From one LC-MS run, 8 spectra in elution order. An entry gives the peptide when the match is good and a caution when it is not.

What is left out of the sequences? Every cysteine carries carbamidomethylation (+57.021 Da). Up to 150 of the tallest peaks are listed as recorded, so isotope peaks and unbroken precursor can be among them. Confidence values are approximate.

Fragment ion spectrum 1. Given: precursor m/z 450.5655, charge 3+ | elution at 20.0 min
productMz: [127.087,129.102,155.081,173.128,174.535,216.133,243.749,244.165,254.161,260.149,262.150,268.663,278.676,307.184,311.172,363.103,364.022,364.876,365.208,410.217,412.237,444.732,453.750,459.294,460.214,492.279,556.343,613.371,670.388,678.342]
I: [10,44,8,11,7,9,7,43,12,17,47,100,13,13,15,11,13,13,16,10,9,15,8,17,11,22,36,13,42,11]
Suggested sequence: KSLSS[Phospho]PGGPSKPK, 65%; or KSLS[Phospho]SPGGPSKPK, 30%
Marked peaks (top candidate):
129.102,y1-H2O+
216.133,b2+
244.165,y2+
278.676,y5++
307.184,y6++
459.294,y4+
556.343,y5+
613.371,y6+
670.388,y7+

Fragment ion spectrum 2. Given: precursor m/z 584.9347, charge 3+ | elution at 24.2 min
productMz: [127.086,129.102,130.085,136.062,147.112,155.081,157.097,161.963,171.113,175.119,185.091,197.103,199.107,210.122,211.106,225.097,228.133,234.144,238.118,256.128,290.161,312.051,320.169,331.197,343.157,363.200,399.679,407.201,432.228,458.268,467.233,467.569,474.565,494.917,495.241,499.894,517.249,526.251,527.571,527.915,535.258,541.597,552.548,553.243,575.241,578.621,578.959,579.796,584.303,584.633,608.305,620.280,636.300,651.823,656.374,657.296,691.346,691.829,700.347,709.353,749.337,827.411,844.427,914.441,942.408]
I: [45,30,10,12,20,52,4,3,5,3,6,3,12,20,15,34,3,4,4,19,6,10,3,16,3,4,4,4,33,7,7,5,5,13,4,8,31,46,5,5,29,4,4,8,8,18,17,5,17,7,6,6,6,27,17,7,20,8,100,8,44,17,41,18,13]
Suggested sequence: GPTPSGTNVGSSGRS[Phospho]PSK, 75%; or GPTPSGTNVGSS[Phospho]GRSPSK, 20%
Marked peaks (top candidate):
127.086,a2+
129.102,y1-H2O+
130.085,y1-NH3+
147.112,y1+
155.081,b2+
157.097,y3-H2O++
171.113,internal PT-CO
185.091,internal PS
199.107,internal PT
228.133,a3+
234.144,y2+
238.118,b3-H2O+
256.128,b3+
331.197,y3+
399.679,y7++
499.894,y15+++
579.796,y12-H3PO4++
608.305,y13-H3PO4++
651.823,y14-H3PO4++
657.296,y13++
700.347,y15-H3PO4++
749.337,y15++
844.427,y9-H3PO4+
942.408,y9+

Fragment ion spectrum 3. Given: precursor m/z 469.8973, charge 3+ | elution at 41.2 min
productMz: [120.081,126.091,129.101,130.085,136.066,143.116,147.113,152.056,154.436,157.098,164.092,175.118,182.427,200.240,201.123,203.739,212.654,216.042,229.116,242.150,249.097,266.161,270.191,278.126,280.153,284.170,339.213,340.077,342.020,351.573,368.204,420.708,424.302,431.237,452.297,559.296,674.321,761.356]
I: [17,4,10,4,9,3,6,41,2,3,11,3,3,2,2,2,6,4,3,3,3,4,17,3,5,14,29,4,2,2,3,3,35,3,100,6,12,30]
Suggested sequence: RIS[Phospho]LPSDFQHK, 98%
Marked peaks:
120.081,Imm-F
129.101,y1-H2O+
130.085,y1-NH3+
147.113,y1+
266.161,y2-H2O+
270.191,b2+
280.153,y4++
284.170,y2+
339.213,b3-H3PO4+
452.297,b4-H3PO4+
559.296,y4+
674.321,y5+
761.356,y6+

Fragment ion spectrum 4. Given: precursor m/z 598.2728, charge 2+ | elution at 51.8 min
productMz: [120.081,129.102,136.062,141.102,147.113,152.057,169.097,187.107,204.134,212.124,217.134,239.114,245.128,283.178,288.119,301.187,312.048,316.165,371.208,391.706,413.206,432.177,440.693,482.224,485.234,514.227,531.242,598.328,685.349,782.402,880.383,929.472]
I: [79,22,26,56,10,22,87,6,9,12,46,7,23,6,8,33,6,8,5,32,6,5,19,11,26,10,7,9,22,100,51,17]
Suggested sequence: APFPSLDS[Phospho]PGK, 95%
Marked peaks:
120.081,Imm-F
129.102,y1-H2O+
141.102,a2+
147.113,y1+
169.097,b2+
187.107,y2-NH3+
204.134,y2+
217.134,internal PF-CO
245.128,internal PF
283.178,y3-H2O+
301.187,y3+
316.165,b3+
391.706,y8-H3PO4++
413.206,internal PSLD
432.177,y8-NH3++
440.693,y8++
485.234,y5-H3PO4+
514.227,y9++
685.349,y7-H3PO4+
782.402,y8-H3PO4+
880.383,y8+
929.472,y9-H3PO4+

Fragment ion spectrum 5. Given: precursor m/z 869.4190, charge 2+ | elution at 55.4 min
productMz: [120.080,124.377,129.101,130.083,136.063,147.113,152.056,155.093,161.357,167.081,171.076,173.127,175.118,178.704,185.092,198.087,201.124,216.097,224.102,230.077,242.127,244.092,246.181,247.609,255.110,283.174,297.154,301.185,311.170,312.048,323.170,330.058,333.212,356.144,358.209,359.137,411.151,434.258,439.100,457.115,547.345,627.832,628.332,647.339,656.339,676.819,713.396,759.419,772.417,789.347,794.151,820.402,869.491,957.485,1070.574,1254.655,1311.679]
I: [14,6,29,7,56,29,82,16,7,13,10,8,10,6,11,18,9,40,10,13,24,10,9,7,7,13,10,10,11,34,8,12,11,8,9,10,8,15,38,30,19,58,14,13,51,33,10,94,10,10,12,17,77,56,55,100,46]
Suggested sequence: GASLGPSIS[Phospho]EPDLTSVK, 99%
Marked peaks:
129.101,y1-H2O+
130.083,y1-NH3+
147.113,y1+
167.081,internal PS-H2O
173.127,internal SL-CO
185.092,internal PS
198.087,b3-H2O+
201.124,internal SL
216.097,b3+
246.181,y2+
311.170,b4-H2O+
333.212,y3+
434.258,y4+
547.345,y5+
627.832,y12-H3PO4++
628.332,y12-H3PO4++ 13C
656.339,y13-H3PO4++
676.819,y12++
759.419,y7+
957.485,y9-H3PO4+
1070.574,y10-H3PO4+
1254.655,y12-H3PO4+
1311.679,y13-H3PO4+

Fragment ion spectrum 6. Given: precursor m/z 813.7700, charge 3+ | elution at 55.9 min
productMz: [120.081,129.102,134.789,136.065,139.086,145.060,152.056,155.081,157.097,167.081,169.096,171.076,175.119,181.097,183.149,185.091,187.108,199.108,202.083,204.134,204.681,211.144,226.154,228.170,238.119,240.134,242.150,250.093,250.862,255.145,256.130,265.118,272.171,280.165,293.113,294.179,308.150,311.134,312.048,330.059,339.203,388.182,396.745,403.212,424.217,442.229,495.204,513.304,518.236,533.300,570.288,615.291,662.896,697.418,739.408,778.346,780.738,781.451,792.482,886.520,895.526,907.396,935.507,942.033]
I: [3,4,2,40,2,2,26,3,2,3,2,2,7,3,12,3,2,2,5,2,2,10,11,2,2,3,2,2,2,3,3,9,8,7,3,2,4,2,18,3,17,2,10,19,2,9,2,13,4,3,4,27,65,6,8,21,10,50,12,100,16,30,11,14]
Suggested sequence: SGSPLQPIPAS[Phospho]PPPQIPPGLRPR, 90%
Marked peaks:
145.060,b2+
155.081,internal PG
157.097,internal SP-CO
167.081,internal SP-H2O
169.096,internal PA
175.119,y1+
183.149,internal PL-CO
185.091,internal SP
211.144,internal PL
242.150,internal LQ
255.145,y2-NH3+
272.171,y2+
311.134,b4-H2O+
339.203,internal PLQ
396.745,y7++
424.217,b5-H2O+
442.229,b5+
570.288,b6+
662.896,y12++
781.451,y15-H3PO4++
792.482,y7+
886.520,y17-H3PO4++
935.507,y17++

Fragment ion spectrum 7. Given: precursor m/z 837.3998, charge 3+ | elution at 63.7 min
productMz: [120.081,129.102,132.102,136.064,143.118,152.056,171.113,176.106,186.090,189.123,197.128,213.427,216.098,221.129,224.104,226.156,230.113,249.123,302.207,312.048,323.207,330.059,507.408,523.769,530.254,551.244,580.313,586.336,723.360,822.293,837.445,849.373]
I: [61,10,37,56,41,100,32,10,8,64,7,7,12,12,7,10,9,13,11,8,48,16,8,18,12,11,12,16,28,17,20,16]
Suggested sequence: FTSSQTQSPTPPKPPS[Phospho]PSFELGL, 65%; or FTSSQTQSPTPPKPPSPS[Phospho]FELGL, 10%; or FTSSQTQS[Phospho]PTPPKPPSPSFELGL, 5%; or other, 20%
Marked peaks (top candidate):
120.081,Imm-F
132.102,y1+
171.113,y2-H2O+
189.123,y2+
221.129,a2+
249.123,b2+
302.207,y3+
323.207,internal PPK
551.244,b5+
723.360,y13++
849.373,b8-H2O+

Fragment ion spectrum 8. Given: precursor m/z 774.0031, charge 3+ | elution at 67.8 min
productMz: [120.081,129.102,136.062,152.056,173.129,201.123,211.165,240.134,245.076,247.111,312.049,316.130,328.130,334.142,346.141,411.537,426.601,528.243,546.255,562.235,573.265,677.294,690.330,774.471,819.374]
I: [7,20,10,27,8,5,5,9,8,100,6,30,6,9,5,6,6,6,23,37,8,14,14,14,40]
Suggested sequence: SLS[Phospho]FEMQQDELIEKPMSPM, 75%; or S[Phospho]LSFEMQQDELIEKPMSPM, 15%
Marked peaks (top candidate):
120.081,Imm-F
173.129,a2+
201.123,b2+
245.076,internal DE
247.111,y2+
316.130,y3-H2O+
334.142,y3+
546.255,b5-H3PO4+
562.235,y5+
677.294,b6-H3PO4+
690.330,y6+
819.374,y7+

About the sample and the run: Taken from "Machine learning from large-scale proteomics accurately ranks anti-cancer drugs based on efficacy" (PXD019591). Species of origin: Homo sapiens. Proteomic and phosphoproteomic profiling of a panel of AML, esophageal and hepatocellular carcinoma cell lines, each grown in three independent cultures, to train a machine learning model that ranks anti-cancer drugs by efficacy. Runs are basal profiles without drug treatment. The protease used was trypsin. Spectrometer: Q Exactive Plus.